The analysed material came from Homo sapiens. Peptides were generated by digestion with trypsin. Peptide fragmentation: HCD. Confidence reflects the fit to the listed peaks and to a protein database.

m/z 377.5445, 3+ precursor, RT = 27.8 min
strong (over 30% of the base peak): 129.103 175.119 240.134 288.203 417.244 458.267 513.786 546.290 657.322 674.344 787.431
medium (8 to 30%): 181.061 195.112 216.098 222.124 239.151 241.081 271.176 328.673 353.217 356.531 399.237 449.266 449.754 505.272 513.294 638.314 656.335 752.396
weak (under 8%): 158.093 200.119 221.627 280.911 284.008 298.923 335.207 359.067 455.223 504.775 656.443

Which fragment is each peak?
mz,ion
175.119,y1 +R
288.203,y2 +L
417.244,y3 +E
546.290,y4 +E
674.344,y5 +Q
787.431,y6 +I
458.267,y7^2 +K
216.098,b2 +SQ
158.093,y1-17
271.176,y2-17
399.237,y3-18
200.119,y3-18^2
656.335,y5-18
657.322,y5-17
328.673,y5-18^2
449.266,y7-18^2
449.754,y7-17^2
513.294,y8-18^2
513.786,y8-17^2

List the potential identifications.
SQKIQEELR, 0.99

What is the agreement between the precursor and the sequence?
Since the calculated m/z is 377.5437, the error works out to +2.2 ppm.

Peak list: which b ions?
b2.

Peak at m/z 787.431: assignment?
The peak at m/z 787.431 comes from y6, that is, the last 6 residues (IQEELR), charge 1+.